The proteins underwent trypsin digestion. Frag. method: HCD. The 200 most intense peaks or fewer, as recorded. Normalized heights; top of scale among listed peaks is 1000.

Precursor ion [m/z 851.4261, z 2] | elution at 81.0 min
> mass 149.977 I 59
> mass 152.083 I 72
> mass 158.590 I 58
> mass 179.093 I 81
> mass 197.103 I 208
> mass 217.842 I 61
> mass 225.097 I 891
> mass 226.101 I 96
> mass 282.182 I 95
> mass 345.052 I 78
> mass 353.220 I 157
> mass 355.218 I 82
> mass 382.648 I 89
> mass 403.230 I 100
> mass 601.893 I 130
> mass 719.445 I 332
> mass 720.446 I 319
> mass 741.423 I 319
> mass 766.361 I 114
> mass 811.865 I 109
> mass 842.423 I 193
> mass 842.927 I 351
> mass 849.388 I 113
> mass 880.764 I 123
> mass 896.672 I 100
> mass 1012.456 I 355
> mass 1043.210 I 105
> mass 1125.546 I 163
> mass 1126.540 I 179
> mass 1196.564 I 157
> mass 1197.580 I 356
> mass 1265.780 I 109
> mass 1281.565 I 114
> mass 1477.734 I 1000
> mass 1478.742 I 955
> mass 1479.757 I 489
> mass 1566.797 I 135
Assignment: HSPALALYTTEDVER (fairly confident, 90%)
Modified residues: none
Precursor error: +0.4 ppm
Intensity explained: 63%
Backbone bonds with an ion: 6 of 14
From protein: Predicted exonuclease of the beta-lactamase family (Bd2036, Q6MLH4)
Precursor neutral mass: 1700.838 Da
Order not shown by the fragments: H1-S2, P3-L5, T9-D12, V13-R15
Matched peaks: 197.103 a(2), 225.097 b(2), 226.101 b(2) 13C, 282.182 PAL internal, 403.230 y(3), 842.423 prec-H2O^2, 842.927 prec-NH3^2, 849.388 y(7), 1012.456 y(8), 1125.546 y(9), 1126.540 y(9) 13C, 1196.564 y(10), 1477.734 y(13), 1478.742 y(13) 13C, 1479.757 y(13) 13C2